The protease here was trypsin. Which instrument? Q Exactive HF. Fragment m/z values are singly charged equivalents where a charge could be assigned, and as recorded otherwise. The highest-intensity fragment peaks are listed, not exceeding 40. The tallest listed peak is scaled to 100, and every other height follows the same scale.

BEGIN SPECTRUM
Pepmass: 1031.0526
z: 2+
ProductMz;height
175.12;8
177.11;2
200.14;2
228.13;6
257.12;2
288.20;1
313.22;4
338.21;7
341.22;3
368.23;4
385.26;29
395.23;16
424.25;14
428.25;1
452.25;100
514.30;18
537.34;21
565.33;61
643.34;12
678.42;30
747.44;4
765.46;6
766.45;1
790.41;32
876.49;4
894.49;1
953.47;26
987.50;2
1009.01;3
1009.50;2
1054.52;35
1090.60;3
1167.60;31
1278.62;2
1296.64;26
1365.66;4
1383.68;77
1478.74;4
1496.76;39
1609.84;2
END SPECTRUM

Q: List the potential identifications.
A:
1. [-17.0265]-QLLGGLLSELTYFEEPIR 99%

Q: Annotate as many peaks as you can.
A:
175.12: y1
228.13: internal LGG
288.20: y2
338.21: b3
341.22: internal LLGG
368.23: y3-NH3
385.26: y3
395.23: b4
424.25: a5
452.25: b5
514.30: y4
537.34: a6
565.33: b6
643.34: y5
678.42: b7
747.44: b8-H2O
765.46: b8
790.41: y6
876.49: b9-H2O
894.49: b9
953.47: y7
1054.52: y8
1090.60: b11-H2O
1167.60: y9
1296.64: y10
1365.66: y11-H2O
1383.68: y11
1496.76: y12
1609.84: y13

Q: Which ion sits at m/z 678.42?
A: The peak at m/z 678.42 is the ion b7, which here means the first 7 residues (QLLGGLL), charge 1+.

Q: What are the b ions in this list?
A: b3, b4, b5, b6, b7, b8 and b9.

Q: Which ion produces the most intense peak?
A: The ion b5 gives the peak at m/z 452.25; it corresponds to the first 5 residues (QLLGG), charge 1+.